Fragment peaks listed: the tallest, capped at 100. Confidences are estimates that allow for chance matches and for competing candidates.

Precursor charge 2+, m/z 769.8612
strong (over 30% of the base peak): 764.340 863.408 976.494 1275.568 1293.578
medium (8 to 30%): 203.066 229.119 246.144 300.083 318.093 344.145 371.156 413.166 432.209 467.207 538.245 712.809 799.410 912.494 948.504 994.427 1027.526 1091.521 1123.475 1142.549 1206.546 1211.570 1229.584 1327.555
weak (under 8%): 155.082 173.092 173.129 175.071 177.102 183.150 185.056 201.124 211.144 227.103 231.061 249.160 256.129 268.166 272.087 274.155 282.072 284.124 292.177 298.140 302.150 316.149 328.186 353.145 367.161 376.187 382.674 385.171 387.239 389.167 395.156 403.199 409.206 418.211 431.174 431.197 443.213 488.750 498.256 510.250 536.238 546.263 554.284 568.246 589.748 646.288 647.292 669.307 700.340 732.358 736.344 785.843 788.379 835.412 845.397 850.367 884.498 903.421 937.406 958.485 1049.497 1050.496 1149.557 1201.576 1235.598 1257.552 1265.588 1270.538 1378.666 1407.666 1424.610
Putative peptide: RYM[Oxidation]APEVLDDSIN
Chance of being right: 0.99
Formula: C65H103N17O24S
Error: -0.3 ppm
Intensity explained: 73%
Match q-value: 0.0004
Organism: Mus musculus
Assignments:
- y_2, 246.14
- b_3, 467.21
- b_4, 538.25
- b_6, 764.34
- b_6²⁺, 382.67
- b_7, 863.41
- b_7²⁺, 432.21
- b_8, 976.49
- b_8²⁺, 488.75
- b_9, 1091.52
- b_9²⁺, 546.26
- b_10, 1206.55
- b_11, 1293.58
- b_11²⁺, 647.29
- y_2-NH3, 229.12
- y_3-NH3, 316.15
- y_4-NH3, 431.17
- b_6-CH4SO, 700.34
- b_7-CH4SO, 799.41
- b_7-H2O, 845.40
- b_8-CH4SO, 912.49
- b_8-H2O, 958.49
- b_9-CH4SO, 1027.53
- b_10-CH4SO, 1142.55
- b_11-CH4SO, 1229.58
- b_11-H2O, 1275.57
- a_2, 292.18
- a_4, 510.25
- a_6, 736.34
- a_7, 835.41
- a_8, 948.50
- a_11, 1265.59
- int SI-CO, 173.13
- int DS-CO, 175.07
- int DS-H2O, 185.06
- int SI, 201.12
- int DS, 203.07
- int PE, 227.10
- int DD, 231.06
- int APE, 298.14
- int DDS-H2O, 300.08
- int DDS, 318.09
- int VLD, 328.19
- int LDD, 344.15
- int VLDD, 443.21
- int PEVLD, 554.28
- int PEVLDD, 669.31

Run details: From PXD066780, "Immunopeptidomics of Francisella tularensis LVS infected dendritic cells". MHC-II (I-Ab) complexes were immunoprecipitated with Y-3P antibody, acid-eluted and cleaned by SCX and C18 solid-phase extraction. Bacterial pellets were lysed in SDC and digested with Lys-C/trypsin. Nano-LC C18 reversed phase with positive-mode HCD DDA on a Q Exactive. The samples were not digested with a protease. The data come from Q Exactive.